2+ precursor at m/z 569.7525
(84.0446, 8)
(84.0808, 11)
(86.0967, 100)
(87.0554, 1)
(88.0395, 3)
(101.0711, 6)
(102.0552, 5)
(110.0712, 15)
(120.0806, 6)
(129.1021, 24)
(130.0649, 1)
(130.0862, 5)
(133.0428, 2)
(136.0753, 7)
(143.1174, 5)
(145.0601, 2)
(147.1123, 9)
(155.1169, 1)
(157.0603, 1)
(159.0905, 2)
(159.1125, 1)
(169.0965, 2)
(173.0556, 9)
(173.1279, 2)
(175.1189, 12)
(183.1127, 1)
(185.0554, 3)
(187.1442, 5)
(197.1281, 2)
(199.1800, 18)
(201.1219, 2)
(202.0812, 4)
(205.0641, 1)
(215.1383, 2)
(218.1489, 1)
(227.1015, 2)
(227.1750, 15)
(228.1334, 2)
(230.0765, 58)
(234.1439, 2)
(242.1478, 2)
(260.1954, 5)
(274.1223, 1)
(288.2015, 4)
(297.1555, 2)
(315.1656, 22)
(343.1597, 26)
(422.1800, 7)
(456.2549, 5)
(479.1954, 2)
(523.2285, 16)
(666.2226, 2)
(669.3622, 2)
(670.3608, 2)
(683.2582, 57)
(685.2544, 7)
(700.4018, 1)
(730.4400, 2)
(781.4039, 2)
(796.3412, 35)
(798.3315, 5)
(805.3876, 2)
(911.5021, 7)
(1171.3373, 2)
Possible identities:
- DGGLIC[+57.0215]TSC[+57.0215]R (prob. 99%)
Precursor error: -0.2 ppm; Explained intensity: 68%; Cleavages seen: 7 of 9; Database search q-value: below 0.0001; Species: Homo sapiens; Precursor neutral mass: 1137.490 Da
Interpreted peaks:
* 175.12 = y1+
* 422.18 = y3+
* 523.23 = y4+
* 683.26 = y5+
* 796.34 = y6+
* 173.06 = b2+
* 230.08 = b3+
* 343.16 = b4+
* 88.04 = a1+
* 145.06 = a2+
* 202.08 = a3+
* 315.17 = a4+
* 199.18 = LI-CO internal
* 227.18 = LI internal
* 228.13 = GGL internal
* 274.12 = IC[+57.0215] internal
* 86.10 = Imm-L/I
* 133.04 = Imm-C(cam)

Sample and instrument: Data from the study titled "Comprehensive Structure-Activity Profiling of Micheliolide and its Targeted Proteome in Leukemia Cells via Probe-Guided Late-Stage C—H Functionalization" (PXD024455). This sample is of Homo sapiens origin. Experimental condition: strain: M9-ENL1; material: cell lysate; extract: neutravidin pull-down with biotinylated micheliolide probe. Protease used: trypsin. Measured on Q Exactive Plus (HCD).